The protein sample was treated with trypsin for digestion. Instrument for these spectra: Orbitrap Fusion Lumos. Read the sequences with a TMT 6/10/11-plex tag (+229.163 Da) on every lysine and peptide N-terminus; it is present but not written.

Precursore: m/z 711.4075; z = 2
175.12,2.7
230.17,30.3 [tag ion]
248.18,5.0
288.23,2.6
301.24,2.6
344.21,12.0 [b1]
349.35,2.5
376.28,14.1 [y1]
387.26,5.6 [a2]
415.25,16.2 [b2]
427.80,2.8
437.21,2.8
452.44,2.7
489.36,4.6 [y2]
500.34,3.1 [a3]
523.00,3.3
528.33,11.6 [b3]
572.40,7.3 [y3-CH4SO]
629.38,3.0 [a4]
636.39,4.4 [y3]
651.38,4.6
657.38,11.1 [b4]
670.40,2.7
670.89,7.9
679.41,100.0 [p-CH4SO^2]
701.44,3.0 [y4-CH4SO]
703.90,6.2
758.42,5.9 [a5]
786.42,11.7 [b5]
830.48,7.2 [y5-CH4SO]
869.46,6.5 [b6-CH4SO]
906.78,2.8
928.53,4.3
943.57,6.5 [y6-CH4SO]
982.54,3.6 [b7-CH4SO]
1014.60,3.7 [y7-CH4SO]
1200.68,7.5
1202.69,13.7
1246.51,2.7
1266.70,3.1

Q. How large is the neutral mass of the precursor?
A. Neutral mass = 2 × (m/z − 1.00728) = 1420.800 Da.

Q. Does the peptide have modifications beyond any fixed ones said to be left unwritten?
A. Yes. On the peptide: oxidation on M6.

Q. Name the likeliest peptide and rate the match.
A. NAIEEM(ox)IK
Certainty: 0.99